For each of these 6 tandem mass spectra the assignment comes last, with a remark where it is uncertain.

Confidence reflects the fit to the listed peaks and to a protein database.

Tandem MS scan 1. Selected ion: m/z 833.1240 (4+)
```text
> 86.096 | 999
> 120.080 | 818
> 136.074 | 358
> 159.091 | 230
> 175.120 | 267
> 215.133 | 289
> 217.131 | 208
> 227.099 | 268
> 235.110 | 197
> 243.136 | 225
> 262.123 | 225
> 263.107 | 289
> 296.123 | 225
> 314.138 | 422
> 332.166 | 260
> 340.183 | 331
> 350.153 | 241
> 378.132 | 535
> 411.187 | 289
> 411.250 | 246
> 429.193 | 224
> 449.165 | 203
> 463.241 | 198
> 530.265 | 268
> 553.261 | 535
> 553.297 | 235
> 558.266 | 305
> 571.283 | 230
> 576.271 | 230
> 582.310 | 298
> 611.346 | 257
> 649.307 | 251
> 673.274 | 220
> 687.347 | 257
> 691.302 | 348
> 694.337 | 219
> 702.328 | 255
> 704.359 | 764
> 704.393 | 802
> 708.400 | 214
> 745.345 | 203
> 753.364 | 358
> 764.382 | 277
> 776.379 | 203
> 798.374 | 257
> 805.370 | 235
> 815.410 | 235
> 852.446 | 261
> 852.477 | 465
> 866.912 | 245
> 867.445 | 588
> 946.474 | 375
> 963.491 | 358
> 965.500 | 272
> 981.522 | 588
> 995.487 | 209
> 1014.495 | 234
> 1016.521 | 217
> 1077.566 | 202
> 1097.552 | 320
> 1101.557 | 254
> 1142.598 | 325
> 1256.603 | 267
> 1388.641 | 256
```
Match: EIADFDIFDDPESPFSTFNFQYPNQAFK (prob. 0.90)
PTMs: none | Molecular formula: C156H209N33O49 | Mass error: -6.2 ppm | From protein: Cytosolic phospholipase A2 (PLA2G4A, P47712)
Assigned peaks: imm L/I = 86.10, imm F = 120.08, imm Y = 136.07, b2 = 243.14, int. DFD = 378.13, b4-H2O = 411.19, b4 = 429.19, int. ADFD = 449.17, b5-H2O = 558.27, b5 = 576.27, b6-H2O = 673.27, y6-NH3 = 687.35, b6 = 691.30, y11^2+ = 702.33, y6 = 704.36, y7 = 867.45, y8 = 995.49, y10 = 1256.60

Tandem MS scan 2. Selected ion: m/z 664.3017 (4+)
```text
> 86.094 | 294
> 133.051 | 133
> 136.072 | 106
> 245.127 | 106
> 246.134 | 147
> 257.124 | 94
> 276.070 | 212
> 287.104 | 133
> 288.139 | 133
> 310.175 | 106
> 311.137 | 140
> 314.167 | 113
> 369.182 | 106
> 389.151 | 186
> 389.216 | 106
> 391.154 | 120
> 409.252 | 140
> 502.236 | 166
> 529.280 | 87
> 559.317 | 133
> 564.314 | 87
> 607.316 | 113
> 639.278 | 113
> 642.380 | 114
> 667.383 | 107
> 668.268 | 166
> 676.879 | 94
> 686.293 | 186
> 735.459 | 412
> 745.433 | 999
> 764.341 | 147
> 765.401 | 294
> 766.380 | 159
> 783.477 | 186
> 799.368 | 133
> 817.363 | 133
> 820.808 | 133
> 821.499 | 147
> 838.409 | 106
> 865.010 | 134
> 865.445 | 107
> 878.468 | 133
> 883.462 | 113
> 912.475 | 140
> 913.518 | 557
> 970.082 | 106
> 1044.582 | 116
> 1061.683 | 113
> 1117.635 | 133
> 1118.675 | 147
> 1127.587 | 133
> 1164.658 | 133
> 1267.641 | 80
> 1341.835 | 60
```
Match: MGVLFC[Carbamidomethyl]SSC[Carbamidomethyl]C[Carbamidomethyl]PDLPFIYAFGGQK (prob. 0.60); something unlisted (prob. 0.40)
Assigned peaks: imm L/I = 86.09, b3 = 288.14, y4 = 389.22, y6 = 607.32, y8 = 883.46, y10 = 1127.59

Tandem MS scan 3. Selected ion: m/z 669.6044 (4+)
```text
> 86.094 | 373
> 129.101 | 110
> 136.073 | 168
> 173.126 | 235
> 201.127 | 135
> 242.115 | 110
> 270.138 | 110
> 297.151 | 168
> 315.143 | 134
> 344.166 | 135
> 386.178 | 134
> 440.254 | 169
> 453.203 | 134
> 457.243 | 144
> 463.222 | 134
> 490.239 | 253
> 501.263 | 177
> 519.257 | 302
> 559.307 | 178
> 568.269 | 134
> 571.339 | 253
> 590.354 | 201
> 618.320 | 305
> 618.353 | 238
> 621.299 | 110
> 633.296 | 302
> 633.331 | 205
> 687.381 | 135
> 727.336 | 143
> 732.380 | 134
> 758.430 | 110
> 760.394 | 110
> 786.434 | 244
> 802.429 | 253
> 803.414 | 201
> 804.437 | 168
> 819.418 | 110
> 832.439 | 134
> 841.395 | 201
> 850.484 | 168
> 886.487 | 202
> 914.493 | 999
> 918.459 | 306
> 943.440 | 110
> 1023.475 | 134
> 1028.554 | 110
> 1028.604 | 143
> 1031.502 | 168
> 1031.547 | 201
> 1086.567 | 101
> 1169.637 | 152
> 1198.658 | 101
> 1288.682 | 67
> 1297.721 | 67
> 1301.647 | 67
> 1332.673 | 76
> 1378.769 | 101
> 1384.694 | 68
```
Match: SLSGLLPAQTSLEYALLDAVTQQEK (prob. 0.90)
PTMs: none | Molecular formula: C118H195N29O41 | Mass error: -6.7 ppm | From protein: NHL repeat-containing protein 2 (NHLRC2, Q8NBF2)
Assigned peaks: imm L/I = 86.09, imm Y = 136.07, a2 = 173.13, b2 = 201.13, b5-H2O = 440.25, int. VTQQ = 457.24, b6 = 571.34, y5 = 633.33, y6 = 732.38, y14-NH3^2+ = 802.43, y7 = 803.41, b9-NH3 = 850.48, y8 = 918.46, y9 = 1031.55, y11-NH3 = 1198.66, b13 = 1297.72

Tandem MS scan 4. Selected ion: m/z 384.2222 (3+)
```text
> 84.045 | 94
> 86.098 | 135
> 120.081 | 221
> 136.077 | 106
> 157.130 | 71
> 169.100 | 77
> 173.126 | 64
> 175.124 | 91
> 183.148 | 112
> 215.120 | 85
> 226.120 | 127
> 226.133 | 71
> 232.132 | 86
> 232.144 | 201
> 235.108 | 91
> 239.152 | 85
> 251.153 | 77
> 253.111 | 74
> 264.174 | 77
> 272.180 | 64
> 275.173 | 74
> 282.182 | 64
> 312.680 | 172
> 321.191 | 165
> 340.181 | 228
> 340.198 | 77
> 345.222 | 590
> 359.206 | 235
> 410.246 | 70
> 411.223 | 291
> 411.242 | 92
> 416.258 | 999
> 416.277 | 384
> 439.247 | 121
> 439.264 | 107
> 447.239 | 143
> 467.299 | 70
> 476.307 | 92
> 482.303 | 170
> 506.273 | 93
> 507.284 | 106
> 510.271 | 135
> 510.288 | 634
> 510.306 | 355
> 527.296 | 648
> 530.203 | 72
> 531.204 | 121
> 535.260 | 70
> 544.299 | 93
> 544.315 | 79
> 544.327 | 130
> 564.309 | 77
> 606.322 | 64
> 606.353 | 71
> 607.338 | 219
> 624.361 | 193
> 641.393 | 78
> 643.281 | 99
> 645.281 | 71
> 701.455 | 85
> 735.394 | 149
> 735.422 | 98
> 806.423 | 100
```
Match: APLEVPQALGR (prob. 0.99)
PTMs: none | Molecular formula: C51H87N15O15 | Mass error: -5.1 ppm | From protein: Chondroitin sulfate proteoglycan 4 (CSPG4, Q6UVK1)
Assigned peaks: imm E-H2O = 84.05, imm L/I = 86.10, b2 = 169.10, y2 = 232.14, b3-H2O = 264.17, b3 = 282.18, y6-NH3^2+ = 312.68, y6^2+ = 321.19, int. PLE = 340.18, y3 = 345.22, b4 = 411.22, y4 = 416.26, b5 = 510.29, y5-NH3 = 527.30, y5 = 544.32, b6 = 607.34, b7 = 735.39, b8 = 806.42

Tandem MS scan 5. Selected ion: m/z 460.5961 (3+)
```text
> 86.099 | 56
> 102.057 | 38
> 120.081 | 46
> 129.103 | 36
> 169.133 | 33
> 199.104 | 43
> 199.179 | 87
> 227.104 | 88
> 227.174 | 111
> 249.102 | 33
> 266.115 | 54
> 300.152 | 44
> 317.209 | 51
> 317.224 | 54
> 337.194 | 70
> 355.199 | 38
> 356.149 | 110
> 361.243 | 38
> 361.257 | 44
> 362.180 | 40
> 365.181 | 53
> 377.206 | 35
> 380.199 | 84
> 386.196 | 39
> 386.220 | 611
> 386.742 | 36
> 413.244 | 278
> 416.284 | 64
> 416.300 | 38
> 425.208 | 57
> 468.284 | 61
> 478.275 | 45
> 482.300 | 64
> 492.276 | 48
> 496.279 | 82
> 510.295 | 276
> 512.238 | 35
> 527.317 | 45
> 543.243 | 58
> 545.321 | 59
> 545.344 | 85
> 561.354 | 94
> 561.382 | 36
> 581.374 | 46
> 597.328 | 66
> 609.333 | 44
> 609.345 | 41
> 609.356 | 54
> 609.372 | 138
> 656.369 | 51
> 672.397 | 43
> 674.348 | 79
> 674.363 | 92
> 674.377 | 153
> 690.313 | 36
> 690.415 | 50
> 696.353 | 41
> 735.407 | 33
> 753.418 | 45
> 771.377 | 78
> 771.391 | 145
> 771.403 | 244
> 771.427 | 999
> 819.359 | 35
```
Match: LLEGPVPEEVGLK (prob. 0.99)
PTMs: none | Molecular formula: C63H106N14O20 | Mass error: -3.1 ppm | From protein: Protein AHNAK2 (AHNAK2, Q8IVF2)
Assigned peaks: imm L/I = 86.10, imm E = 102.06, y1-H2O = 129.10, a2 = 199.18, int. PE = 227.10, b2 = 227.17, y3 = 317.22, int. PEE = 356.15, y7-H2O^2+ = 377.21, y7^2+ = 386.22, b4 = 413.24, y4 = 416.28, a5 = 482.30, b5-H2O = 492.28, b5 = 510.30, int. PEEVG = 512.24, y5-H2O = 527.32, y5 = 545.32, b6 = 609.36, y6-H2O = 656.37, y6 = 674.38, y7-H2O = 753.42, y7 = 771.43

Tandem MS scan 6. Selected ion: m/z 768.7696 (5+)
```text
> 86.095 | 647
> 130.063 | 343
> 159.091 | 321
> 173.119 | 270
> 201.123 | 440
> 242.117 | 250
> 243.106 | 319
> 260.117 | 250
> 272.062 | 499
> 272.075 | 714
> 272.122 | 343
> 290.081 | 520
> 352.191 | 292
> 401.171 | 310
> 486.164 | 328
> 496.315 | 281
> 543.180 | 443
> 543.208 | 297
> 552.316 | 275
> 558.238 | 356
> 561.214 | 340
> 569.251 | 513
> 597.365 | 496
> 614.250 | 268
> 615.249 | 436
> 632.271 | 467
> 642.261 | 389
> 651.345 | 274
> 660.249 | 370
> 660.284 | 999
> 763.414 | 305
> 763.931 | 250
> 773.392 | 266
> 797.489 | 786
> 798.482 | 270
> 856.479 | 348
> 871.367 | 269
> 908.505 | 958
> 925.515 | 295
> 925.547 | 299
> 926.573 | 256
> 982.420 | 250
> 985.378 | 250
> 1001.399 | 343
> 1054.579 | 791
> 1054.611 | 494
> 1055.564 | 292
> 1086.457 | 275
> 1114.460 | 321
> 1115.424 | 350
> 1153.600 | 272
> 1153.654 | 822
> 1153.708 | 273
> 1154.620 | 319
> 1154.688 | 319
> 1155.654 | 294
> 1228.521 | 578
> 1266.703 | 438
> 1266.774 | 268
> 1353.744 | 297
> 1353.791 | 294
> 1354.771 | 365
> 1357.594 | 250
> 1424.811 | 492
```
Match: EC[Carbamidomethyl]VDGVLGGEDYNHNNINQWTASIVEQSLTHLVK (prob. 0.90)
PTMs: carbamidomethylation on C2 | Molecular formula: C165H255N47O57S | Mass error: -2.7 ppm | From protein: Dynein light chain Tctex-type 3 (DYNLT3, P51808)
Assigned peaks: imm L/I = 86.10, imm W = 159.09, b2-H2O = 272.08, int. VDG = 272.12, b2 = 290.08, b4-H2O = 486.16, y4 = 496.32, b5-H2O = 543.18, y5 = 597.37, b6-H2O = 642.26, y7 = 797.49, y15^2+ = 856.48, y8-NH3 = 908.51, y8 = 925.55, y9 = 1054.58, y10 = 1153.65, y12 = 1353.79, y13 = 1424.81

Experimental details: Organism(s): Homo sapiens. The protease used was trypsin. Instrument | TripleTOF 5600.